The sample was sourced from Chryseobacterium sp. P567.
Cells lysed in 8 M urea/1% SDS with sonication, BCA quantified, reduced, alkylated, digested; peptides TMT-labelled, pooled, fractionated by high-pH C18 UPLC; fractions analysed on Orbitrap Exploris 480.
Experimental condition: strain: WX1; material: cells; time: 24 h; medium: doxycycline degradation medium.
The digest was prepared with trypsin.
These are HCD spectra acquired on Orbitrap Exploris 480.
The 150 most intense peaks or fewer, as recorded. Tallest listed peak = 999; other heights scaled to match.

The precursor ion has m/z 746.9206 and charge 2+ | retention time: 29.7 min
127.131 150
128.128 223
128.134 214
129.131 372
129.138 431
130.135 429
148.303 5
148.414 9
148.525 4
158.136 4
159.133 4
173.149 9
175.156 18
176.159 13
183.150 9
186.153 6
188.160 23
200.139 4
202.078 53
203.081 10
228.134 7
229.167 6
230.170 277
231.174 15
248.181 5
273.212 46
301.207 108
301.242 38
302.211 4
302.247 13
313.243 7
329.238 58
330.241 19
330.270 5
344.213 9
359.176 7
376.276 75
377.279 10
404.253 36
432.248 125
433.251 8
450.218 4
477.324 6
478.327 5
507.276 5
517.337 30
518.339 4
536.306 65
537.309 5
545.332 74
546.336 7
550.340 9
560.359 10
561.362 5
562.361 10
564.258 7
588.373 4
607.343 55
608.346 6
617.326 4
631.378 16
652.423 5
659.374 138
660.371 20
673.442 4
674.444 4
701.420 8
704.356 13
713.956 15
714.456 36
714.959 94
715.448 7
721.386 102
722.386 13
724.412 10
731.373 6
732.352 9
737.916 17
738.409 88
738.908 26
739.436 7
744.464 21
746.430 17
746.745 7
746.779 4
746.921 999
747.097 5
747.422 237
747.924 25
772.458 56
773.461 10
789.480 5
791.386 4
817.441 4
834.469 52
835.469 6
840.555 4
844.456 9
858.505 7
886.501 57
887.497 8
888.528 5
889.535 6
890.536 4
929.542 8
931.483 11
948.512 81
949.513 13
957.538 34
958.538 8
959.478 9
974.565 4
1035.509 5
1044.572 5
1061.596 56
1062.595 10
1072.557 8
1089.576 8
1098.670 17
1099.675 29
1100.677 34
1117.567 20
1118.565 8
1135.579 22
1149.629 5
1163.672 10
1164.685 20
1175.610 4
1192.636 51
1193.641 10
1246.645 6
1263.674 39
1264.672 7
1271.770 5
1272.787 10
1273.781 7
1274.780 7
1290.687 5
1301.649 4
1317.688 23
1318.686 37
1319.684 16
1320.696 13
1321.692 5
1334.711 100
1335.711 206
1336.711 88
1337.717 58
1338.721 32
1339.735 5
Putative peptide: (tmt)-AMLNINAC(cam)K(tmt), probability 99%
Mods: a TMT 6/10/11-plex tag on the N-terminus, carbamidomethylation on C8 and a TMT 6/10/11-plex tag on K9 | Monoisotopic mass: 1491.8307 Da | Precursor error: -2.7 ppm | Matched intensity: 77% | Cleavages seen: 8 of 8 | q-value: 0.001 | Source protein: Chorismate synthase (aroC, A0AAD1DVM8) | Observed mass: 1491.827 Da | Stretches of unproven order: none
Identified fragments:
precursor++ 746.921
reporter ion 129.138
reporter ion 130.135
reporter ion 129.131
cleaved tag 230.170
precursor++ M+1 747.422
reporter ion 128.128
reporter ion 128.134
reporter ion 127.131
b(4) 659.374
b(2) 432.248
b(1) 301.207
y(4) 721.386
precursor-NH3++ 738.409
y(6) 948.512
y(1) 376.276
b(3) 545.332
y(2) 536.306
b(6) 886.501
b(5) 772.458
y(7) 1061.596
y(3) 607.343
y(5) 834.469
y(8) 1192.636
a(1) 273.212
a(2) 404.253
b(7) 957.538
a(3) 517.337
precursor-NH3++ M+1 738.908
precursor++ M+2 747.924
a(5) 744.464
b(8) 1117.567
precursor-H2O++ 737.916
a(4) 631.378
cleaved tag M+1 231.174
y(6) M+1 949.513
y(4)-NH3 704.356
y(4) M+1 722.386
y(6)-NH3 931.483
y(8) M+1 1193.641
y(1) M+1 377.279
y(7) M+1 1062.595
b(5) M+1 773.461
b(7) M+1 958.538
b(6) M+1 887.497
b(8) M+1 1118.565
a(7) 929.542
a(8) 1089.576
b(2) M+1 433.251
internal MLN 359.176
a(6) 858.505
internal LN 228.134
b(3) M+1 546.336
y(3) M+1 608.346
y(5) M+1 835.469
y(2) M+1 537.309
y(7)-NH3 1044.572
b(1) M+1 302.211
y(5)-NH3 817.441
a(3) M+1 518.339
internal LN-CO 200.139
y(8)-NH3 1175.610